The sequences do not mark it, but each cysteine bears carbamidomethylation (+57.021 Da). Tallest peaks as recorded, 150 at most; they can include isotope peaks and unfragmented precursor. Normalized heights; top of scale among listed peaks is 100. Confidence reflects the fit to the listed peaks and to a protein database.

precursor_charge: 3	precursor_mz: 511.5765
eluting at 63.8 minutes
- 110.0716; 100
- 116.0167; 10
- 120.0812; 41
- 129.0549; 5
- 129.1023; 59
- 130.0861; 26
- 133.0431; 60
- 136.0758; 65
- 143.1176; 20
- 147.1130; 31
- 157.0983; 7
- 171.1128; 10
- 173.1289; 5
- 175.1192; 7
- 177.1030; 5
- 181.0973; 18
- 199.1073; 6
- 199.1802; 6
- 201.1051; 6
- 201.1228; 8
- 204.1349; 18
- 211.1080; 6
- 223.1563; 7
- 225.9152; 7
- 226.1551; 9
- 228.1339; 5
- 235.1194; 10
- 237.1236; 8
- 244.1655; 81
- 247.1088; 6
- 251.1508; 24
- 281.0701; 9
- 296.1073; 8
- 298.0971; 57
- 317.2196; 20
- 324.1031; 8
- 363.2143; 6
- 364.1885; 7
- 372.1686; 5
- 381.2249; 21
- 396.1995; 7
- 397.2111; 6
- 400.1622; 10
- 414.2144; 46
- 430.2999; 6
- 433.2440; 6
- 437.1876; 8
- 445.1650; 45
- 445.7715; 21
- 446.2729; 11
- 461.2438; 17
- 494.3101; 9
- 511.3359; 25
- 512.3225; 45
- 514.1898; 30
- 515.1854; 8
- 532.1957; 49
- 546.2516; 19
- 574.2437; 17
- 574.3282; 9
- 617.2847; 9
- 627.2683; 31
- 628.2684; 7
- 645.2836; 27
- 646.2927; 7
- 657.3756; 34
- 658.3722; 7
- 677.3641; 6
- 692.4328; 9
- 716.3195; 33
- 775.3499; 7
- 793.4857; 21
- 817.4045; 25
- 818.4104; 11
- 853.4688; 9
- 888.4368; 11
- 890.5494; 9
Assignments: 110.0716 H immonium, 244.1655 y(2), 136.0758 Y immonium, 133.0431 a(1), 129.1023 y(1)-H2O, 298.0971 b(2), 532.1957 b(4), 414.2144 int. YLH, 445.1650 b(3), 120.0812 F immonium, 657.3756 y(5), 716.3195 b(6), 627.2683 b(5)-H2O, 147.1130 y(1), 514.1898 b(4)-H2O, 645.2836 b(5), 130.0861 y(1)-NH3, 817.4045 y(6), 251.1508 int. LH, 381.2249 y(3), 574.2437 int. CYLH, 818.4104 y(6) 13C, 888.4368 y(7), 235.1194 int. HP, 617.2847 a(5), 494.3101 y(4), 226.1551 y(2)-H2O, 324.1031 int. CY, 437.1876 int. CYL, 201.1228 int. SL, 296.1073 int. CY-CO, 628.2684 b(5)-H2O 13C, 646.2927 b(5) 13C, 223.1563 int. LH-CO, 363.2143 y(3)-H2O, 372.1686 int. HFS, 173.1289 int. SL-CO
Proposed peptide: CHFSLACYLHPK
ID confidence: confident, 99%
Other candidates: none in contention
PTMs: only the fixed ones | Precursor mass error: +0.8 ppm | Matched intensity: 70% | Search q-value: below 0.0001 | Taxon: Solanum lycopersicum | Observed mass: 1531.708 Da | Order taken from the database: C1-H2

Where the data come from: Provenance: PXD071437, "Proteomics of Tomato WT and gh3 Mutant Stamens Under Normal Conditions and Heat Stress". The sample is from Solanum lycopersicum. Conditions of this sample: strain: Micro-Tom; material: stamens from 10 mm floral buds. Digest: trypsin. The instrument in this experiment was Q Exactive.